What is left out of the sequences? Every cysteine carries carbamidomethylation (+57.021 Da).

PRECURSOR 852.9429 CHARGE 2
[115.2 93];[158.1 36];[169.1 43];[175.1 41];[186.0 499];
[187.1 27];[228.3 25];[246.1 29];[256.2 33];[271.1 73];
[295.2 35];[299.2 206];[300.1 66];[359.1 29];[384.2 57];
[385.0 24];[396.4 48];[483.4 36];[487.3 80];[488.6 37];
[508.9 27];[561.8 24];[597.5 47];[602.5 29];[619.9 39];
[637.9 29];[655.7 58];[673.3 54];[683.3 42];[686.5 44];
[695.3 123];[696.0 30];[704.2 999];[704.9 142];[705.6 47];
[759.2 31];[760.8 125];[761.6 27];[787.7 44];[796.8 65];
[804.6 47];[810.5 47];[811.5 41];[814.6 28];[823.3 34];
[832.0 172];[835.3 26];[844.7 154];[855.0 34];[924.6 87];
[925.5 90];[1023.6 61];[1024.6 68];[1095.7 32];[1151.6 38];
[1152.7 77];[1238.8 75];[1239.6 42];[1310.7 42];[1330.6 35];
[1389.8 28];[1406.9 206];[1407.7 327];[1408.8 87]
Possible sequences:
#1 (carb)-AALPASGAVNHADQLAR | 90%
Mods: carbamylation on the N-terminus | Monoisotopic mass: 1703.8703 Da | Error: +0.5 ppm | Bonds covered: 14 of 16 | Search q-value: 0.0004 | Order taken from the database: G7-A8, Q14-L15
Fragment matches:
[115.2 93] <b1>;[158.1 36] <?>;[169.1 43] <?>;[175.1 41] <y1>;[186.0 499] <b2>;
[187.1 27] <?>;[228.3 25] <y2-H2O>;[246.1 29] <y2>;[256.2 33] <?>;[271.1 73] <?>;
[295.2 35] <?>;[299.2 206] <b3>;[300.1 66] <?>;[359.1 29] <?>;[384.2 57] <?>;
[385.0 24] <?>;[396.4 48] <b4>;[483.4 36] <?>;[487.3 80] <y4>;[488.6 37] <?>;
[508.9 27] <?>;[561.8 24] <?>;[597.5 47] <?>;[602.5 29] <y5>;[619.9 39] <y12++>;
[637.9 29] <?>;[655.7 58] <?>;[673.3 54] <y6>;[683.3 42] <?>;[686.5 44] <?>;
[695.3 123] <y14-H2O++ or y14-NH3++>;[696.0 30] <?>;[704.2 999] <y14++>;[704.9 142] <?>;[705.6 47] <?>;
[759.2 31] <?>;[760.8 125] <y15++>;[761.6 27] <?>;[787.7 44] <?>;[796.8 65] <?>;
[804.6 47] <?>;[810.5 47] <y7>;[811.5 41] <?>;[814.6 28] <?>;[823.3 34] <?>;
[832.0 172] <?>;[835.3 26] <?>;[844.7 154] <?>;[855.0 34] <?>;[924.6 87] <y8>;
[925.5 90] <?>;[1023.6 61] <y9>;[1024.6 68] <?>;[1095.7 32] <?>;[1151.6 38] <y11>;
[1152.7 77] <?>;[1238.8 75] <y12>;[1239.6 42] <y12 M+1>;[1310.7 42] <?>;[1330.6 35] <?>;
[1389.8 28] <y14-NH3>;[1406.9 206] <y14>;[1407.7 327] <?>;[1408.8 87] <?>

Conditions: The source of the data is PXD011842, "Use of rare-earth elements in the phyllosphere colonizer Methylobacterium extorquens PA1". The sample under study is from Methylorubrum extorquens PA1. Recorded for this sample: strain: PA1; material: bacterial cells. The protease here was trypsin. Precursors were fragmented using HCD; instrument: Orbitrap Fusion. Low-resolution MS/MS; allow 0.5 m/z on fragment masses.